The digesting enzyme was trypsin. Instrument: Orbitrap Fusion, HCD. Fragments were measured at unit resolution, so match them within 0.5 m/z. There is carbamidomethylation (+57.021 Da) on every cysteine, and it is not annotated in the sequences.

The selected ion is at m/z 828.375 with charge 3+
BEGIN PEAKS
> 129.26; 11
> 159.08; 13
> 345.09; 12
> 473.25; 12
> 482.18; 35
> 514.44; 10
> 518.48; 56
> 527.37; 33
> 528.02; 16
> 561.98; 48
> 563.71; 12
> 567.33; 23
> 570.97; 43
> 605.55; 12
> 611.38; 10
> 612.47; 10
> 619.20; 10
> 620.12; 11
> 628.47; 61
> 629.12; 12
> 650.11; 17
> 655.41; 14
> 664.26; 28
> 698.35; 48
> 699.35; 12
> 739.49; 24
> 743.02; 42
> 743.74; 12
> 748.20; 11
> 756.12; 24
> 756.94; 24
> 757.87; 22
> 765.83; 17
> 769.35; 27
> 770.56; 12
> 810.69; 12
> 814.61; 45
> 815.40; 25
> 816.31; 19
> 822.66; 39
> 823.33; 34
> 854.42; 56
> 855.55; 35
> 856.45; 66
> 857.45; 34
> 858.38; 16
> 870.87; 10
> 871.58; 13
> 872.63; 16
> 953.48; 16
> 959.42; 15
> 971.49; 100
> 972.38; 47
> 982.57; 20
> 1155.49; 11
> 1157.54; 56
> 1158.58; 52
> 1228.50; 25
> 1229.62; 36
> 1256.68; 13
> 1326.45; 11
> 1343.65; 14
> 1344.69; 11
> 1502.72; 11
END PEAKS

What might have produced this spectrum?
{"(pyro)-QALRDATDKASDAWDSASEYGSR": "99%"}

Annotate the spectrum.
y(9) (971.49); y(8) (856.45); b(12)^2 (628.47); b(8) (854.42); y(10) (1157.54); y(6) (698.35); b(11)-H2O^2 (561.98); y(9)+i (972.38); b(15)^2 (814.61); b(11)^2 (570.97); parent-H2O^3 (822.66); b(8)+i (855.55); y(4) (482.18); y(8)+i (857.45); b(10)^2 (527.37); b(13)^2 or y(12)-NH3^2 (664.26); y(7) (769.35); y(11) (1228.50); b(7) (739.49); b(5) (567.33); b(9) (982.57); y(9)-H2O (953.48); y(18)^2 (959.42); y(12) (1343.65); Imm-W (159.08); y(6)+i (699.35); b(22)^2 (1155.49); y(12)+i (1344.69); y(5) (611.38)

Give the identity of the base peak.
That peak, m/z 971.49, is y(9): the last 9 residues (DSASEYGSR), charge 1+.

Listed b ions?
b5, b7, b8, b9, b10, b11, b12, b15 and b22.